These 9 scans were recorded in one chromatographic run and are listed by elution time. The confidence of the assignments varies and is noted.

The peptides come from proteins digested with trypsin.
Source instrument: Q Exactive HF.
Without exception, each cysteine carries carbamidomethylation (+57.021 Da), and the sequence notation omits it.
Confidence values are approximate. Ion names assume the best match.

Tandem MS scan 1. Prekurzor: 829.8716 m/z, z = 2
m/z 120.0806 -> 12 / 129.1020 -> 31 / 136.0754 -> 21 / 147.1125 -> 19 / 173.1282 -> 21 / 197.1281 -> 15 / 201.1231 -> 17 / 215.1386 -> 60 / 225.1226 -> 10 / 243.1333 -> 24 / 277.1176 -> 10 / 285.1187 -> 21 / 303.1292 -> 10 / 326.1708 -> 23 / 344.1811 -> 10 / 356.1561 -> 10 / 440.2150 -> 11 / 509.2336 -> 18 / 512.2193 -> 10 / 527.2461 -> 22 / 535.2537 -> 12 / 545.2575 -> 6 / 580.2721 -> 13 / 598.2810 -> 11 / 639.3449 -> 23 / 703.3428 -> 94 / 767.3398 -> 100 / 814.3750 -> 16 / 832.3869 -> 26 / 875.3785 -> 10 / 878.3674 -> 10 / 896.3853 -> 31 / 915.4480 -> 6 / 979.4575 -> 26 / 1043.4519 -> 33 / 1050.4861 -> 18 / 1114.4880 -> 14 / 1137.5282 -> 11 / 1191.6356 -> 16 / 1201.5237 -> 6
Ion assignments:
147.1125,y1 +K
767.3398,y7
896.3853,y8 +E
1043.4519,y9 +F
1114.4880,y10 +A
1201.5237,y11 +S
243.1333,b2 +EI
344.1811,b3 +T
545.2575,b5 +NS
129.1020,y1-H2O
201.1231,y2-NH3
703.3428,y7-CH4SO
832.3869,y8-CH4SO
878.3674,y8-H2O
979.4575,y9-CH4SO
1050.4861,y10-CH4SO
1137.5282,y11-CH4SO
225.1226,b2-H2O
326.1708,b3-H2O
440.2150,b4-H2O
527.2461,b5-H2O
598.2810,b6-H2O
875.3785,b8-NH3
215.1386,a2
277.1176,int. FE
285.1187,int. TNS-H2O
303.1292,int. TNS
120.0806,Imm-F
Proposed peptide: EITNSAFEPSSM[Oxidation]MAK, weak, 55% / EITNSAFEPSSMM[Oxidation]AK, weak, 45%
Same sequence; the site is what is uncertain.
Measured neutral mass: 1657.729 Da

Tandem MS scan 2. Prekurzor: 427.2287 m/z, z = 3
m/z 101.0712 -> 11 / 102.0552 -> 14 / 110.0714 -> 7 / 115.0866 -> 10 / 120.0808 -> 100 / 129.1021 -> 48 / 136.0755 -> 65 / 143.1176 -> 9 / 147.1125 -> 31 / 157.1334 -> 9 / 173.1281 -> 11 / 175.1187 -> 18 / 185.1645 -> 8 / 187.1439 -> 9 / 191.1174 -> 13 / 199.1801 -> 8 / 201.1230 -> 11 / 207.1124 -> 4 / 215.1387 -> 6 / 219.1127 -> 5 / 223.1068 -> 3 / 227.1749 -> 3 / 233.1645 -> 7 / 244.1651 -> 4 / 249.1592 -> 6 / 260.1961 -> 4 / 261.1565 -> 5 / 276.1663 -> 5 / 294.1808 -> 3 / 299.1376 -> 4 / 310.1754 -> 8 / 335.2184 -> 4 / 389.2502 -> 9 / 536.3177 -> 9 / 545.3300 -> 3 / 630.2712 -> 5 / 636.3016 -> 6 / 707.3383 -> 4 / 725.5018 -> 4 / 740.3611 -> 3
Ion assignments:
175.1187,y1 +R
276.1663,y2 +T
389.2502,y3 +I
536.3177,y4 +F
630.2712,b6
102.0552,Imm-E
120.0808,Imm-F
Proposed peptide: KAEDGELFITR via the M+1 peak, strong, 90%
Mods: none
Matched intensity: 33%
Measured neutral mass: 1278.664 Da (M+1 peak)

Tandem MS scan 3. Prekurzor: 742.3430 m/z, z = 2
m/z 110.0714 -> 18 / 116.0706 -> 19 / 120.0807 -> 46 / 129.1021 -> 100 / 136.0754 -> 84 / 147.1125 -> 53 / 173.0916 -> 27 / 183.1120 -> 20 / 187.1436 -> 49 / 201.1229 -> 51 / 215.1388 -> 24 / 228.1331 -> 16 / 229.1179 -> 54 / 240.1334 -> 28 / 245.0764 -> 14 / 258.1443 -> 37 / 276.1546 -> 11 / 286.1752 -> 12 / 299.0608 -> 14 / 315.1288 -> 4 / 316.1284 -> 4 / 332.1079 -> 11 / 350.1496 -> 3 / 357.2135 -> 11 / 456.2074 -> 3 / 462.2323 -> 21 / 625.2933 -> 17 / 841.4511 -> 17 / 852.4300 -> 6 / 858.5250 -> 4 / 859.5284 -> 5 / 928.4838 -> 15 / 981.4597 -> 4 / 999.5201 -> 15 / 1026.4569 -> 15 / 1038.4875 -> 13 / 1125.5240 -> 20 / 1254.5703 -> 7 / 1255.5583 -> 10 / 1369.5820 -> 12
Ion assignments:
147.1125,y1 +K
276.1546,y2 +E
462.2323,y3 +W
625.2933,y4 +Y
852.4300,y6 +QV
981.4597,y7 +E
1038.4875,y8 +G
1125.5240,y9 +S
1254.5703,y10 +E
1369.5820,y11 +D
229.1179,b2 +ID
129.1021,y1-H2O
258.1443,y2-H2O
201.1229,a2
228.1331,int. QV
245.0764,int. DE
315.1288,int. GEQ
316.1284,int. WE
332.1079,int. DES
350.1496,int. YW
136.0754,Imm-Y
Proposed peptide: IDESGEQVYWEK via the M+1 peak, very strong, 99%
Mods: none
Matched intensity: 61%
Measured neutral mass: 1482.671 Da (M+1 peak)

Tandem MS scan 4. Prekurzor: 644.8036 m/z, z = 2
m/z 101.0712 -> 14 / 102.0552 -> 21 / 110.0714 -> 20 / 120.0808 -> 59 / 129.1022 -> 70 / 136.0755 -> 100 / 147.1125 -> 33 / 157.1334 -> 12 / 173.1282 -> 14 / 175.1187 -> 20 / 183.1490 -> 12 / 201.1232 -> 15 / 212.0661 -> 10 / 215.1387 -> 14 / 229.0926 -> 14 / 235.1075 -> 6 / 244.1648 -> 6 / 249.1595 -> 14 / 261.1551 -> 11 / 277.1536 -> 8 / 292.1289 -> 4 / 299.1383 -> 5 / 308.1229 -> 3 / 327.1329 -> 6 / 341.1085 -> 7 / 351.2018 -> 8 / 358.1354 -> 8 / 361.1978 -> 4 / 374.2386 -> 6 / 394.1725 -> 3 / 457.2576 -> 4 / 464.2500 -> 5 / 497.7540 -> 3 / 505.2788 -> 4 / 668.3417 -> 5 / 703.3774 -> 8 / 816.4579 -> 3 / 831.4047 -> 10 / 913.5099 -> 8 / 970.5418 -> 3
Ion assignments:
147.1125,y1 +K
261.1551,y2 +N
374.2386,y3 +L
505.2788,y4 +M
668.3417,y5 +Y
831.4047,y6 +Y
229.0926,b2 +NN
358.1354,b3 +E
129.1022,y1-H2O
212.0661,b2-NH3
341.1085,b3-NH3
102.0552,Imm-E
136.0755,Imm-Y
Proposed peptide: NNEVYYMLNK via the M+1 peak, moderate, 80% / NNEVYFM[Oxidation]LNK via the M+1 peak, very weak, 10%
Another sequence also explains some of the peaks.
Measured neutral mass: 1287.593 Da (M+1 peak)

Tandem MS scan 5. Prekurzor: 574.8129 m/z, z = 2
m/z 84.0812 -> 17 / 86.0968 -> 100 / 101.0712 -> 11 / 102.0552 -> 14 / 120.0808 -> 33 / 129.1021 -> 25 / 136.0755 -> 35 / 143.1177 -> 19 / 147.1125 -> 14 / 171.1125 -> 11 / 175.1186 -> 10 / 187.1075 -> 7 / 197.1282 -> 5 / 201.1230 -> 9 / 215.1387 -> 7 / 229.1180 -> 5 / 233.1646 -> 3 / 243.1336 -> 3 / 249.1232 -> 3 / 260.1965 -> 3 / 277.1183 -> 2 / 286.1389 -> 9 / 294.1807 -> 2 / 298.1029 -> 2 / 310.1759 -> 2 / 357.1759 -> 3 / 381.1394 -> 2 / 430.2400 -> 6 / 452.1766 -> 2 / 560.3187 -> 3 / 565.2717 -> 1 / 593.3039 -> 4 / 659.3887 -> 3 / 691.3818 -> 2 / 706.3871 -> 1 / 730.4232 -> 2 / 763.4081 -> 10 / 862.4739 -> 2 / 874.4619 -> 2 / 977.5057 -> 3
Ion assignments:
175.1186,y1 +R
430.2400,y4 +PSA
593.3039,y5 +Y
706.3871,y6 +L
763.4081,y7 +G
862.4739,y8 +V
977.5057,y9 +D
171.1125,b2 +GI
286.1389,b3 +D
143.1177,a2
201.1230,int. ID-CO
229.1180,int. ID
86.0968,Imm-L/I
136.0755,Imm-Y
Proposed peptide: GIDVGLYPSAR via the M+1 peak, very strong, 99%
Mods: none
Matched intensity: 57%
Measured neutral mass: 1147.611 Da (M+1 peak)

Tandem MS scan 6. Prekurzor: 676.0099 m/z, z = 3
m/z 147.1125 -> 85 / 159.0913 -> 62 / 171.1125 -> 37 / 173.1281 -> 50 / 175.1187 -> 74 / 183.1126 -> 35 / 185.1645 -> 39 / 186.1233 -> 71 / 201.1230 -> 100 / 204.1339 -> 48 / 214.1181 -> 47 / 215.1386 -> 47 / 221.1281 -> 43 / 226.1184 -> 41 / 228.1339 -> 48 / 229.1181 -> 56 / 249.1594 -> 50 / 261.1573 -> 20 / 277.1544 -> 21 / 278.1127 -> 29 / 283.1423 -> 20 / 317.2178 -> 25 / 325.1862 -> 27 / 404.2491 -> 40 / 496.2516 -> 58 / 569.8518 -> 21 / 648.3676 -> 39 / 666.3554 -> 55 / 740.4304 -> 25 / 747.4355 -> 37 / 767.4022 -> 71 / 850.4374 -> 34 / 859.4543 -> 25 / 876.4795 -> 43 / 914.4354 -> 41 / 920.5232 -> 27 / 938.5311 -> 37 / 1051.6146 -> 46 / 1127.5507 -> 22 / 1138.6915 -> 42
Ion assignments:
175.1187,y1 +R
496.2516,y4 +YTG
666.3554,y6 +GI
767.4022,y7 +T
914.4354,y8 +M[Oxidation]
1127.5507,y10 +NV
850.4374,y8-CH4SO
Proposed peptide: GVNTELNAVNVM[Oxidation]TGIYTGR via the M+1 peak, strong, 85%
Mods: oxidation on M12
Matched intensity: 20%
Measured neutral mass: 2025.008 Da (M+1 peak)

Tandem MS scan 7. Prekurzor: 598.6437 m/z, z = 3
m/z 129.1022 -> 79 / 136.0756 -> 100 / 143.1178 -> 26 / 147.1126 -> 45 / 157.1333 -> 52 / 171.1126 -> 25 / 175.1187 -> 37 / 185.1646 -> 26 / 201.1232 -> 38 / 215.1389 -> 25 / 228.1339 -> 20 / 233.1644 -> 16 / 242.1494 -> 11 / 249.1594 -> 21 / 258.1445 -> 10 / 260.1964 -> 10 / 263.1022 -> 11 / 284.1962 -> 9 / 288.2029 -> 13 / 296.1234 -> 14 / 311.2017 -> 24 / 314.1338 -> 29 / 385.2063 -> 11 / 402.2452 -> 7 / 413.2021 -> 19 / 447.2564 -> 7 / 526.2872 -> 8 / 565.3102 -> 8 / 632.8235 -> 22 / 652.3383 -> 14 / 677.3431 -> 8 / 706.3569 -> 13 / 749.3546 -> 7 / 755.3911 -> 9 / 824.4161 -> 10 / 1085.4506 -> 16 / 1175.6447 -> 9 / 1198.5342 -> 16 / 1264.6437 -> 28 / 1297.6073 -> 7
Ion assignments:
147.1126,y1 +K
677.3431,y6
824.4161,y7 +F
1264.6437,y11
632.8235,y11(2+)
706.3569,y12(2+) +F
228.1339,b3 +VGA
129.1022,a2
Proposed peptide: VGAGPFPTELFDETGKK via the M+1 peak, strong, 90%
Mods: none
Matched intensity: 26%
Measured neutral mass: 1792.909 Da (M+1 peak)

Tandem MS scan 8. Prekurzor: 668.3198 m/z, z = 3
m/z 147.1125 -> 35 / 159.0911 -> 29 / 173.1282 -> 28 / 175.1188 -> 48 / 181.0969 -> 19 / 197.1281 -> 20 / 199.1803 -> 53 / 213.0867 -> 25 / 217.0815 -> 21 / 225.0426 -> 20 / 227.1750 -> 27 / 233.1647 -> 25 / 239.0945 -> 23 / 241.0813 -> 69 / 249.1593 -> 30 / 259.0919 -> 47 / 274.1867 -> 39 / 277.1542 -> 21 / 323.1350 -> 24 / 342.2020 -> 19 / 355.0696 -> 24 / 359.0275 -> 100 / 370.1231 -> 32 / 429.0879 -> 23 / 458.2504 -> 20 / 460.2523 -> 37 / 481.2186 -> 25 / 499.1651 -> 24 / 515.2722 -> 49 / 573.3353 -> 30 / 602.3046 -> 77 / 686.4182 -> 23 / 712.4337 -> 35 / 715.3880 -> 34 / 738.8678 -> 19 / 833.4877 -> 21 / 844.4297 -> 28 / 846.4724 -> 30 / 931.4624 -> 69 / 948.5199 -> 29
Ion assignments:
175.1188,y1 +R
274.1867,y2 +V
460.2523,y4 +GE
573.3353,y5 +L
686.4182,y6 +L
833.4877,y7 +F
948.5199,y8 +D
323.1350,b3-H2O
159.0911,Imm-W
Proposed peptide: EPNWENFHDFLLGEVR via the M+1 peak, moderate, 75% / EPNWEN[Deamidated]FHDFLLGEVR, very weak, 15%
The 1 Da shift has two readings: isotope or deamidation.
Measured neutral mass: 2001.938 Da (M+1 peak)

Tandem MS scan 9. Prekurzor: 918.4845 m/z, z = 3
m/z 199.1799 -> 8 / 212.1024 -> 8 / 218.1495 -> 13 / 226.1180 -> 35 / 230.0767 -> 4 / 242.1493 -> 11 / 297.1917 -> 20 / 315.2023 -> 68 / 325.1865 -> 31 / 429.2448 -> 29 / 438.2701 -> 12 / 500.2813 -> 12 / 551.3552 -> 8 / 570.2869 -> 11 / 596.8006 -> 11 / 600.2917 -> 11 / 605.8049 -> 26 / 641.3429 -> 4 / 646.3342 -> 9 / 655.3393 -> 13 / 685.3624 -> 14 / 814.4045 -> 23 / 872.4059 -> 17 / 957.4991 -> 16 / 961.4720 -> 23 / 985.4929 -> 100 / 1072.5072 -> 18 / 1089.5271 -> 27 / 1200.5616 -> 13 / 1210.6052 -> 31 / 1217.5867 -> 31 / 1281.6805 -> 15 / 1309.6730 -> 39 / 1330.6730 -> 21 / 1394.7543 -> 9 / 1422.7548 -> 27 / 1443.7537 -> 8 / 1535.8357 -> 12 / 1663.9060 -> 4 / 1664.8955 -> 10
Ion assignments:
218.1495,y2 +AK
315.2023,y3 +P
429.2448,y4 +N
500.2813,y5 +A
685.3624,y7 +NA
814.4045,y8 +E
961.4720,y9 +F
1089.5271,y10 +Q
1217.5867,y11 +Q
1330.6730,y12 +L
1443.7537,y13 +I
872.4059,b8
985.4929,b9 +I
570.2869,b11(2+) +PG
1210.6052,b12 +A
605.8049,b12(2+)
1309.6730,b13 +V
655.3393,b13(2+)
1422.7548,b14 +I
1535.8357,b15 +L
1663.9060,b16 +Q
297.1917,y3-H2O
1072.5072,y10-NH3
1200.5616,y11-NH3
600.2917,y11-H2O(2+)
596.8006,b12-H2O(2+)
646.3342,b13-H2O(2+)
957.4991,a9
1281.6805,a13
1394.7543,a14
212.1024,int. NP
226.1180,int. PGA
242.1493,int. LQ
325.1865,int. PGAV
438.2701,int. PGAVI
551.3552,int. PGAVIL
1664.8955,b16 iso1
Proposed peptide: AAEELRDSIPGAVILQQFENAANPAK via the M+1 peak, very strong, 99%
Mods: none
Matched intensity: 98%
Measured neutral mass: 2752.432 Da (M+1 peak)